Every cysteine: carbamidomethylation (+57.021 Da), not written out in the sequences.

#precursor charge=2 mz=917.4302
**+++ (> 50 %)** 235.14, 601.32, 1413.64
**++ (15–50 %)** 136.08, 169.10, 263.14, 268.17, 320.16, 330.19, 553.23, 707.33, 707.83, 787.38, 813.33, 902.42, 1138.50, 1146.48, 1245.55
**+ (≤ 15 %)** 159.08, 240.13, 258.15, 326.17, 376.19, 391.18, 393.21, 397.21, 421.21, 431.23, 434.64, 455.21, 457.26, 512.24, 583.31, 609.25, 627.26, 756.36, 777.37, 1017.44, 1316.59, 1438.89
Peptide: YVGTPAVEDDGEPIDEK (90%)
Modifications: none
Theoretical neutral mass: 1832.8316 Da
Error: +7.8 ppm
Matched intensity: 81%
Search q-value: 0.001
Source protein: site-specific DNA-methyltransferase (adenine-specific) (hsdM, O33298)
Position in protein: 494-510
Taxon: Mycobacterium tuberculosis
Neutral mass: 1832.846 Da
Residues the ladder does not order: Y1-V2, G11-E12, P13-I14, D15-K17
Assignments:
391.18 y3 +DEK
601.32 y5 +PI
787.38 y7 +GE
902.42 y8 +D
1017.44 y9 +D
1146.48 y10 +E
1245.55 y11 +V
1316.59 y12 +A
1413.64 y13 +P
707.33 y13²⁺
263.14 b2 +YV
320.16 b3 +G
421.21 b4 +T
258.15 y2-H2O
583.31 y5-H2O
235.14 a2
393.21 a4
159.08 internal-GT
169.10 internal-PA
268.17 internal-PAV
326.17 internal-PID
397.21 internal-PAVE
455.21 internal-EPID
512.24 internal-PAVED
627.26 internal-PAVEDD
136.08 imm. Y
707.83 y13²⁺ isotope

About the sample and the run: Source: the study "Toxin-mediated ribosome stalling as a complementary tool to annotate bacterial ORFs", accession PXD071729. Taxon: Mycobacterium tuberculosis H37Rv. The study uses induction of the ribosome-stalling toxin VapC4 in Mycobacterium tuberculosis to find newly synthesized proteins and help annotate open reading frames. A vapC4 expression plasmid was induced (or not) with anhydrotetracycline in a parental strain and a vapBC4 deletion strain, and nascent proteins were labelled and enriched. Proteins were cut into peptides with trypsin. Run on Orbitrap Eclipse.